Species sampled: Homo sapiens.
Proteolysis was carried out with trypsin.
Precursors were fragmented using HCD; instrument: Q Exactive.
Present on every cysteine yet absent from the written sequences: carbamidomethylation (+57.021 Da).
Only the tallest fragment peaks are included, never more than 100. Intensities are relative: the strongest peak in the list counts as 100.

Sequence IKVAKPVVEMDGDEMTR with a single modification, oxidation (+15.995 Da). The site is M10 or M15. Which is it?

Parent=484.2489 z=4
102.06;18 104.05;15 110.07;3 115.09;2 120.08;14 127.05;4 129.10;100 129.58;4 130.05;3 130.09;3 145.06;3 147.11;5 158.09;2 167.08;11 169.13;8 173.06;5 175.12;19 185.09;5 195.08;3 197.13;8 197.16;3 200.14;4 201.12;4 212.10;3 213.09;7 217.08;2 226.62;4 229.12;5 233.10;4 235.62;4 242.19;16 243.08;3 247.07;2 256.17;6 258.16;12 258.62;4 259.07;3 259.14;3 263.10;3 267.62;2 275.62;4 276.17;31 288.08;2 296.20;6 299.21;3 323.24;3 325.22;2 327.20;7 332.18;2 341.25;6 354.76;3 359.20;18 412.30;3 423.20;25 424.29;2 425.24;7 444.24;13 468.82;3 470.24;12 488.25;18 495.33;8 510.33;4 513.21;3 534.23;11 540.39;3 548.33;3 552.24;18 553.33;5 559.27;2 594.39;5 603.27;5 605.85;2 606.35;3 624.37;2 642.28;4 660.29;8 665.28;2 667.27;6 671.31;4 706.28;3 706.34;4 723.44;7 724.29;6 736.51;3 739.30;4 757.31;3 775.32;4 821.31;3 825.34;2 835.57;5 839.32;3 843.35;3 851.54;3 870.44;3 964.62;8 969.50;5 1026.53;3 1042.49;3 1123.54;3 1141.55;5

The answer is M15, corresponding to IKVAKPVVEMDGDEM[+15.9949]TR. Modification at M15 explains y3 at 423.20, y4 at 552.24 and y5 at 667.27; modification at M10 does not.

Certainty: secure
Assignments: 102.06 = immonium E; 104.05 = immonium M; 129.58 = y2-H2O 2+; 158.09 = y1-NH3; 175.12 = y1; 212.10 = y3 2+; 242.19 = b2; 258.16 = y2-H2O; 259.14 = y2-NH3; 267.62 = y4-H2O 2+; 276.17 = y2; 288.08 = DGD internal; 296.20 = PVV internal; 299.21 = KVA internal; 323.24 = b3-H2O; 325.22 = KPV internal; 341.25 = b3; 359.20 = y3-CH4SO; 412.30 = b4; 423.20 = y3; 424.29 = KPVV internal; 425.24 = PVVE internal; 488.25 = y4-CH4SO; 534.23 = y4-H2O; 540.39 = b5; 548.33 = b10 2+; 552.24 = y4; 603.27 = y5-CH4SO; 605.85 = b11 2+; 606.35 = b11 2+ isotope; 660.29 = y6-CH4SO; 667.27 = y5; 671.31 = PVVEMD internal; 706.28 = y6-H2O; 724.29 = y6; 736.51 = b7; 775.32 = y7-CH4SO; 821.31 = y7-H2O; 835.57 = b8; 839.32 = y7; 964.62 = b9